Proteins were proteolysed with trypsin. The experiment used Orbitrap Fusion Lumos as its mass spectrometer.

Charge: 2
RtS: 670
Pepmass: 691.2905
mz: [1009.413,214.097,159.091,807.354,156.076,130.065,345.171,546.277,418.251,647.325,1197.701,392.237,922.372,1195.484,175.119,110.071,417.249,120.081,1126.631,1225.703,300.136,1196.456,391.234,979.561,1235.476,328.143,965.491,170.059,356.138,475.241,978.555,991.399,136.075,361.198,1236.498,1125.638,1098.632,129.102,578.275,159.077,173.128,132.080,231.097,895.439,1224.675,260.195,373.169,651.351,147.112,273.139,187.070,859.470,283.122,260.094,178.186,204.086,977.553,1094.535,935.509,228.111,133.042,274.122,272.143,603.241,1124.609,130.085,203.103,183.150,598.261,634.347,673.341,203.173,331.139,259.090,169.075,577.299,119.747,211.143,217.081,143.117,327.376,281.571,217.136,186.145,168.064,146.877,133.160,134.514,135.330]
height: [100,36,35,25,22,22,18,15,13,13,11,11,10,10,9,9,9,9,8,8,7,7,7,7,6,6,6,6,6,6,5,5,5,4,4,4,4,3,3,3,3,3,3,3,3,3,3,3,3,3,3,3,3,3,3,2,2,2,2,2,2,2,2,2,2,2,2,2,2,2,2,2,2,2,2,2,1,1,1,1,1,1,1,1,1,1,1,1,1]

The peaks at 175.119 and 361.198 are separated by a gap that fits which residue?
Between the peaks lies a gap of 186.079, matching tryptophan (W), for which the residue mass is 186.079.

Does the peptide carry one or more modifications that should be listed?
Yes. The peptide carries the following: carbamidomethylation on C5.

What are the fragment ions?
m/z 175.12: y1 +R
m/z 361.20: y2 +W
m/z 475.24: y3 +N
m/z 546.28: y4 +A
m/z 647.33: y5 +T
m/z 807.35: y6 +C(+57.02)
m/z 1009.41: y8 +SD
m/z 1195.48: y9 +W
m/z 373.17: b2 +WW
m/z 991.40: y8-H2O
m/z 345.17: a2
m/z 133.04: immonium C(cam)
m/z 159.09: immonium W

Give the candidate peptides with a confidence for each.
#1 WWSDC(+57.02)TANWR [99%]